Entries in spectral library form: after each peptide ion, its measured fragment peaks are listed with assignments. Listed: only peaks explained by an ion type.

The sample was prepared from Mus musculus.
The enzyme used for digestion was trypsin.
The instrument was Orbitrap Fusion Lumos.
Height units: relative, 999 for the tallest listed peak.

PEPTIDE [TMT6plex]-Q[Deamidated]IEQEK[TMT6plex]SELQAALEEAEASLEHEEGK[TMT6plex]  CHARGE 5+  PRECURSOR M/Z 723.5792
102.055 311 imm E
110.071 191 imm H
201.087 279 int(EA)
215.139 171 int(IE-CO)
230.170 423 intact tag
241.082 158 int(EE-H2O)
242.149 177 int(LQ)
243.134 228 int(IE)
259.092 185 int(EE)
267.108 231 int(EH)
312.119 133 int(EEA-H2O)
330.129 181 int(EEA)
359.213 205 b1
376.275 161 y1
414.724 613 y5++
433.297 562 y2
472.296 268 b2
479.245 174 y6++
562.339 770 y3
579.303 470 y8++
601.339 380 b3
608.352 339 b6++
614.822 543 y9++
643.357 188 b7-NH3++
651.868 191 b7++
670.337 215 y10-H2O++
679.343 458 y10++
691.382 999 y4
707.879 240 b8-NH3++
714.862 817 y11++
716.389 859 b8++
770.378 189 y12-H2O++
770.879 225 y12-H2O++ isotope
772.931 512 b9++
779.383 536 y12++
828.441 914 y5
834.898 332 y13-H2O++
836.960 577 b10++
843.903 538 y13++
872.479 521 b11++
900.446 151 y14++
900.948 292 y14++ isotope
907.997 552 b12++
957.482 496 y6
1070.565 184 y7
1157.598 236 y8
1228.634 140 y9
Probability: 0.99